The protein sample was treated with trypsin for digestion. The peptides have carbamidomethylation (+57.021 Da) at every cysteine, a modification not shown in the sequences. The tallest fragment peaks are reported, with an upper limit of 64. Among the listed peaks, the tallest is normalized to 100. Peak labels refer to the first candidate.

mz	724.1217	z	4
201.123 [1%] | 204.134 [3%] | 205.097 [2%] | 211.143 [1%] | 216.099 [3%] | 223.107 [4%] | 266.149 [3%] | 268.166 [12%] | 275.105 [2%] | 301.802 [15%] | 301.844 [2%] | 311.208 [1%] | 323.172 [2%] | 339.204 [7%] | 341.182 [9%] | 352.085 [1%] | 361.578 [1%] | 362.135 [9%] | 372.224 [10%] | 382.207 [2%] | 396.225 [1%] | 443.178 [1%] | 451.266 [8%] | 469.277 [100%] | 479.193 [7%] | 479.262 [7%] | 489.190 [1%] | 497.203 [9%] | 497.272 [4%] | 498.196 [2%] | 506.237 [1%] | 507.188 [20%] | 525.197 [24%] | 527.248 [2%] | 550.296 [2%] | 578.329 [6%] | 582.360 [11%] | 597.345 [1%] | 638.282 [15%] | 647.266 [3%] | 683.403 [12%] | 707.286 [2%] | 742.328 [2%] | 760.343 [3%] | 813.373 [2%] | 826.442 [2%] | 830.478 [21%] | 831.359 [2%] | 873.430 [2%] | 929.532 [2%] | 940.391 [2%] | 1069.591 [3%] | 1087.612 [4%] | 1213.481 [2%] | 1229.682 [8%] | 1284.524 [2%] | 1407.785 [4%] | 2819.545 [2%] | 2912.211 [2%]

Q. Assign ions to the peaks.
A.
204.134 → y2 +GK
372.224 → y4 +PA
469.277 → y5 +P
582.360 → y6 +L
683.403 → y7 +T
830.478 → y8 +F
929.532 → y9 +V
1087.612 → y11 +GT
1229.682 → y13 +AA
275.105 → b2 +[Gln->pyro-Glu]-QY
362.135 → b3 +S
525.197 → b4 +Y
638.282 → b5 +L
940.391 → b8 +SQS
1213.481 → b11 +SDA
1284.524 → b12 +A
1069.591 → y11-H2O
1407.785 → y15-H2O
507.188 → b4-H2O
497.203 → a4
201.123 → int LS
211.143 → int LP
216.099 → int SQ
266.149 → int PPA
268.166 → int APV
323.172 → int PPAG
339.204 → int APVA
396.225 → int PVAAG
497.272 → int PVAAGT
527.248 → int YSYL

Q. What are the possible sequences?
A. [Gln->pyro-Glu]-QYSYLSQSSDAALAPVAAGTVFTLPPAGK
Reliability: 0.99